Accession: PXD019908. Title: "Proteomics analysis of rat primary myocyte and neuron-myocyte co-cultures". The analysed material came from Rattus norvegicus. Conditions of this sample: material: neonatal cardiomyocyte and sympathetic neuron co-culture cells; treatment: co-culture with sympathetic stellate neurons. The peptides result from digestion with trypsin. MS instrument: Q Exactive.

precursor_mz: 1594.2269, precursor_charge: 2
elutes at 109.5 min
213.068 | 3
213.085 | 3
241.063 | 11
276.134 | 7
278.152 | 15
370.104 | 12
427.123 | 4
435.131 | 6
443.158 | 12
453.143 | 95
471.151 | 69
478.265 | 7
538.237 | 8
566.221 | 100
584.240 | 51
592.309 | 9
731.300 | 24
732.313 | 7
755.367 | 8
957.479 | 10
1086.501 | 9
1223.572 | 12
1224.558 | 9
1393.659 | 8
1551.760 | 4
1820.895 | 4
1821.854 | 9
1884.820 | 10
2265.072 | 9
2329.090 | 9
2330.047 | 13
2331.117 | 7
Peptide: C(+39.99)PETLFQPSFIGM(+15.99)ESAGIHETTYNSIMK
Conf.: 70%
Next best: -
Measured neutral mass: 3186.439 Da
Fragment assignments:
- 566.221: b5-H2O
- 453.143: b4-H2O
- 471.151: b4
- 584.240: b5
- 731.300: b6
- 278.152: y2
- 370.104: b3
- 443.158: a4
- 1223.572: y10
- 241.063: b2
- 1884.820: y17
- 957.479: y8
- 2329.090: y21
- 1086.501: y9
- 592.309: y5
- 2265.072: y21-CH4SO
- 1393.659: y12
- 755.367: y6
- 478.265: y4
- 276.134: internal-FQ
- 1551.760: y14
- 213.068: a2